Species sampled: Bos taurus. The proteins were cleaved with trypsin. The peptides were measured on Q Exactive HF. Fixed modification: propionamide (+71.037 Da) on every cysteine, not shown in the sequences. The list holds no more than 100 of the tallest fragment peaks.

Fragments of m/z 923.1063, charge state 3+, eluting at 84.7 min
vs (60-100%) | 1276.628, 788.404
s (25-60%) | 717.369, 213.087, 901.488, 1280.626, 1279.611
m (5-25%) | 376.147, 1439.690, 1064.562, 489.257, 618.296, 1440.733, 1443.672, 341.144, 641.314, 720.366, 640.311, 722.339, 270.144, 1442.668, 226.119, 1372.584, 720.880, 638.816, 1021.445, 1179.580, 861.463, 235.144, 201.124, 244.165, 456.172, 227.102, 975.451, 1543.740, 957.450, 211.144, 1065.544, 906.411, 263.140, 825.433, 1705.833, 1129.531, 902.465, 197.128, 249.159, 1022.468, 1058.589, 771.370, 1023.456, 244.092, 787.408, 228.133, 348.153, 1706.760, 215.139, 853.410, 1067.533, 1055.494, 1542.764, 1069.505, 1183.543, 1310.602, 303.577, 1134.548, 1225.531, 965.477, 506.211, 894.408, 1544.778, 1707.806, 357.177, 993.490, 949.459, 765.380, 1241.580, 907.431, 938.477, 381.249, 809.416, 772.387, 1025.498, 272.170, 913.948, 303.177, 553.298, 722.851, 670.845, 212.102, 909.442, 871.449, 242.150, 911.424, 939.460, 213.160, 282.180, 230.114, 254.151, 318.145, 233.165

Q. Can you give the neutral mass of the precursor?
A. Result 2766.297 Da; calc: (m/z − 1.00728) × 3.

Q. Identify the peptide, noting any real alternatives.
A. STVSLTCMVTSFYPDYIAVEWQR [almost certain, 99%]

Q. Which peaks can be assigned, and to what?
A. {"270.144": "b_3-H2O+", "303.177": "y_2+", "357.177": "b_4-H2O+", "376.147": "YPD internal", "489.257": "y_3+", "506.211": "TCMV internal", "618.296": "y_4+", "638.816": "y_10++", "717.369": "y_5+", "771.370": "y_6-NH3+", "788.404": "y_6+", "894.408": "b_8+", "901.488": "y_7+", "975.451": "b_9-H2O+", "1064.562": "y_8+", "1179.580": "y_9+", "1276.628": "y_10+", "1310.602": "b_12-H2O+", "1439.690": "y_11+"}
Apparently also in the isolation window: DPQDPIMKEEIFGPVLAVYVYPDEEYKETLR [z=4] - b_2+ 213.087, b_3+ 341.144, b_4+ 456.172, y_8+ 1067.533, y_10+ 1279.611